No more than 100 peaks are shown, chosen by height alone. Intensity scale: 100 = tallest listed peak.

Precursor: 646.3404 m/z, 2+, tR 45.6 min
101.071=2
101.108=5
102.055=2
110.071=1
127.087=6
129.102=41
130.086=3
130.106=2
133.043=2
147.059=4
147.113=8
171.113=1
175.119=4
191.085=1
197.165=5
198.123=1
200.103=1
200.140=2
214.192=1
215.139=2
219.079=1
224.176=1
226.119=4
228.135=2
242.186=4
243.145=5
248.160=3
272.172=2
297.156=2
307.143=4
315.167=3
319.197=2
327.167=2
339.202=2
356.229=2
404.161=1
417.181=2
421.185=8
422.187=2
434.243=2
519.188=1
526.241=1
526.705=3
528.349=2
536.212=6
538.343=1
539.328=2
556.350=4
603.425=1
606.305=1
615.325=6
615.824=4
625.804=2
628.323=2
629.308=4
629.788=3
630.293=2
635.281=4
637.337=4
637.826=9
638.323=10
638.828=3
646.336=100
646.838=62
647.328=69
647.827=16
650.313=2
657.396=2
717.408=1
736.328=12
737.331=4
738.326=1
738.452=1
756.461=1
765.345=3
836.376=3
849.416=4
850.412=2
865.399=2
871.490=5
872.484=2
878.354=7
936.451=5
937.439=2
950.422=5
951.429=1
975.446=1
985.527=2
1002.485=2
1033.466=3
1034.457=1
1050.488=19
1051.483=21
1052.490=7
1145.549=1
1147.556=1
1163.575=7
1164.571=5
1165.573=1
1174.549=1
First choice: KINSITVDNC(cam)K
Estimated probability: 99%
Mods: carbamidomethylation on C10; Calculated mass: 1290.6602 Da; Mass error: +4.7 ppm; Matched intensity: 66%; Bonds covered: 10 of 10; Protein: Adenylyl cyclase-associated protein 1 (CAP1, Q01518); Organism: Homo sapiens; Residues the ladder does not order: none
Assigned peaks: 101.108 -> a(1), 129.102 -> y(1)-H2O, 130.086 -> y(1)-NH3, 130.106 -> y(1)-H2O iso1, 133.043 -> Imm-C(cam), 147.113 -> y(1), 214.192 -> a(2), 224.176 -> b(2)-H2O, 242.186 -> b(2), 297.156 -> int. INS-H2O, 307.143 -> y(2), 315.167 -> int. INS, 339.202 -> b(3)-NH3, 356.229 -> b(3), 404.161 -> y(3)-NH3, 421.185 -> y(3), 422.187 -> y(3) iso1, 519.188 -> y(4)-NH3, 528.349 -> a(5), 536.212 -> y(4), 556.350 -> b(5), 635.281 -> y(5), 637.337 -> precursor-H2O++, 637.826 -> precursor-NH3++, 638.323 -> precursor-NH3++ iso1, 638.828 -> precursor-NH3++ iso2, 646.336 -> precursor++, 646.838 -> precursor++ iso1, 657.396 -> b(6), 736.328 -> y(6), 737.331 -> y(6) iso1, 738.452 -> b(7)-H2O, 756.461 -> b(7), 849.416 -> y(7), 850.412 -> y(7) iso1, 871.490 -> b(8), 936.451 -> y(8), 985.527 -> b(9), 1033.466 -> y(9)-NH3, 1050.488 -> y(9), 1051.483 -> y(9) iso1, 1052.490 -> y(9) iso2, 1145.549 -> b(10), 1163.575 -> y(10), 1164.571 -> y(10) iso1, 1165.573 -> y(10) iso2

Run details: The sample material stems from Homo sapiens. Experimental condition: material: glioblastoma cell line cells. MS2 fragmentation method: HCD.